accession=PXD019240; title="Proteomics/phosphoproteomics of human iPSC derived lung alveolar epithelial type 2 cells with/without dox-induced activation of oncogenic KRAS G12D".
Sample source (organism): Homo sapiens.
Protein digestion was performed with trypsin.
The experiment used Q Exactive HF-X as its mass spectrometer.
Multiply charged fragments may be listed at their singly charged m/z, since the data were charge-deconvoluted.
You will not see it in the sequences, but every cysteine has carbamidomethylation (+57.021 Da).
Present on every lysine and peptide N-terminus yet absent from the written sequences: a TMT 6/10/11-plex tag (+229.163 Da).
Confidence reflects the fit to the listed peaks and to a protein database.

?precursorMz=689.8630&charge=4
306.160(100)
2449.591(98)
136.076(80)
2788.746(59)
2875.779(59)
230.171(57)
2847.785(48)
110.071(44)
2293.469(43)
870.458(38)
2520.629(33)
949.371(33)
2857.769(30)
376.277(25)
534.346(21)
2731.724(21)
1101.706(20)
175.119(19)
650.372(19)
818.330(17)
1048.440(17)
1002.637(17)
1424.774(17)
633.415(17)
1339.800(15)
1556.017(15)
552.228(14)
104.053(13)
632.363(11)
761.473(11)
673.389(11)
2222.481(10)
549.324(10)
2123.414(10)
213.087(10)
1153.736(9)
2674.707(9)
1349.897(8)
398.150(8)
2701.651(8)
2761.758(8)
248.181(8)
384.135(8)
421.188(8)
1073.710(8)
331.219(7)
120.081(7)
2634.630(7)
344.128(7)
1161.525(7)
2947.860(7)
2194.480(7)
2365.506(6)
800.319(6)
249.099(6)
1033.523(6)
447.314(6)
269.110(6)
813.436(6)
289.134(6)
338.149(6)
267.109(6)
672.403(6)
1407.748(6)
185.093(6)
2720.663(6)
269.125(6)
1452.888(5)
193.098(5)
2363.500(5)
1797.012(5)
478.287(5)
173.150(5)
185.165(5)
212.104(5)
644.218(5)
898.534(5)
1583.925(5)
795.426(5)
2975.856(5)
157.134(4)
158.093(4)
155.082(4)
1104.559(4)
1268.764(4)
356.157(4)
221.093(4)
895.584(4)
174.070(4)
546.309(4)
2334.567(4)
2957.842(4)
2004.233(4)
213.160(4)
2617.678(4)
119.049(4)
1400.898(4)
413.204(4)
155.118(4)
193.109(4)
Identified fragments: 110.071 (imm. H), 120.081 (imm. F), 136.076 (imm. Y), 230.171 (whole tag), 331.219 (b1), 376.277 (y1), 413.204 (int LDPS), 447.314 (y2), 478.287 (b2), 534.346 (y3), 549.324 (b3), 632.363 (b4-H2O), 633.415 (y4), 650.372 (b4), 761.473 (y5), 795.426 (b5-H2O), 813.436 (b5), 870.458 (b6), 898.534 (y6), 1033.523 (b7), 1104.559 (b8), 1407.748 (y11-NH3), 1424.774 (y11)
Possible sequences:
#1 TFATYGYALDPSLDNHQVSAK 0.99
Mods: only the fixed ones
Bonds covered: 15 of 20
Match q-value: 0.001
Protein match: Pre-mRNA-processing factor 17 (CDC40, O60508)
Location: 131-151
Measured neutral mass: 2755.423 Da
Order not shown by the fragments: L9-D10, P11-N15